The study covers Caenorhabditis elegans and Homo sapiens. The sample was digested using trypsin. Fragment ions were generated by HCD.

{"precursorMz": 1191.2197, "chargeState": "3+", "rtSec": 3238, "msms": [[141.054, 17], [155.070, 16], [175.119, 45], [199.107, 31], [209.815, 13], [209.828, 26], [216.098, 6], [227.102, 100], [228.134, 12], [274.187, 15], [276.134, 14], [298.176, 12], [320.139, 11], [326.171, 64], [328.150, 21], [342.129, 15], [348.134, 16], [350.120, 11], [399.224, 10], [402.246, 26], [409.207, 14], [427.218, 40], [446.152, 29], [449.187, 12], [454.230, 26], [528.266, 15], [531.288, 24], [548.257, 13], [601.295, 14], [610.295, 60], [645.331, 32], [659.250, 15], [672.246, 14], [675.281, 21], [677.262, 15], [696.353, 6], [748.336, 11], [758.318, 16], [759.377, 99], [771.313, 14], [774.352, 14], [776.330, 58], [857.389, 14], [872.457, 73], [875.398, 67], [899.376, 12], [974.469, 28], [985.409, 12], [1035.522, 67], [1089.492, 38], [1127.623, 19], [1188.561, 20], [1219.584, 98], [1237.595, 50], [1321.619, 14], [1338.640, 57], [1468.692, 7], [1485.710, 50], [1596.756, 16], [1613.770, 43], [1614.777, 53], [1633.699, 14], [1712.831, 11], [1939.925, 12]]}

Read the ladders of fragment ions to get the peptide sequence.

The precursor m/z of 1191.2197 at charge 3+ translates to a neutral mass of 3570.637 Da.

y ladder, starting at 19.018 for water plus a proton, read from the C-terminus:
y1 175.119: +156.101 = R
y2 274.187: +99.068 = V
y3 402.246: +128.059 = Q
y4 531.288: +129.042 = E
y5 645.331: +114.043 = N
y6 759.377: +114.046 = N
y7 872.457: +113.080 = L/I
y8 1035.522: +163.065 = Y
y 1237.595: +202.073 = maybe A + M, or D + S; order not shown
y 1338.640: +101.045 = T
y 1485.710: +147.070 = F
y 1613.770: +128.060 = Q
y 1712.831: +99.061 = V
Last y -> MH+ (whole peptide): 1858.81 = a stretch that the mass alone does not identify

b series, read from the N-terminus, starting from a proton (1.007):
b2 199.107: +198.100 = maybe P + T; order not shown
b3 328.150: +129.043 = E
b4 427.218: +99.068 = V
b5 528.266: +101.048 = T
b6 677.262: +148.996 = C(+45.99)
b7 776.330: +99.068 = V
b8 875.398: +99.068 = V
b9 974.469: +99.071 = V
b10 1089.492: +115.023 = D
b11 1188.561: +99.069 = V
b 1633.699: +445.138 = a stretch that the mass alone does not identify

b 1633.699 plus y 1712.831 differs from the neutral mass plus two protons by 226.12 = a stretch that the mass alone does not identify

Result: <198.100>EVTC(+45.99)VVVDV<445.138><226.12>VQFT<202.073>YLNNEQVR, incomplete where a mass is shown. Each L may be isoleucine.

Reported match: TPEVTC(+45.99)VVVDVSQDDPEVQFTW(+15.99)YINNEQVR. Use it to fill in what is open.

198.100 Da is TP, whose residues add up to 198.100.
445.138 Da is SQDD, whose residues add up to 445.144.
226.12 Da is PE, whose residues add up to 226.095.
202.073 Da is W(+15.99), whose residues add up to 202.074.
Whole peptide: calculated 3570.628 Da, measured 3570.637.

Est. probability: 90%
Peak labels: 175.119 = y1; 199.107 = b2; 216.098 = int SQ; 227.102 = int PE; 228.134 = int VQ; 274.187 = y2; 276.134 = int QF; 326.171 = int PEV; 328.150 = b3; 342.129 = int DPE; 350.120 = int VTC(+45.99); 399.224 = a4; 402.246 = y3; 409.207 = b4-18; 427.218 = b4; 446.152 = int SQDD; 449.187 = int VTC(+45.99)V; 454.230 = int PEVQ; 528.266 = b5; 531.288 = y4; 601.295 = int PEVQF; 610.295 = y9-18^2; 645.331 = y5; 659.250 = b6-18; 675.281 = int PEVTC(+45.99)V; 677.262 = b6; 748.336 = a7; 758.318 = b7-18; 759.377 = y6; 776.330 = b7; 857.389 = b8-18; 872.457 = y7; 875.398 = b8; 974.469 = b9; 1035.522 = y8; 1089.492 = b10; 1188.561 = b11; 1219.584 = y9-18; 1237.595 = y9; 1321.619 = y10-17; 1338.640 = y10; 1468.692 = y11-17; 1485.710 = y11; 1596.756 = y12-17; 1613.770 = y12; 1614.777 = y12 isotope; 1633.699 = b15; 1712.831 = y13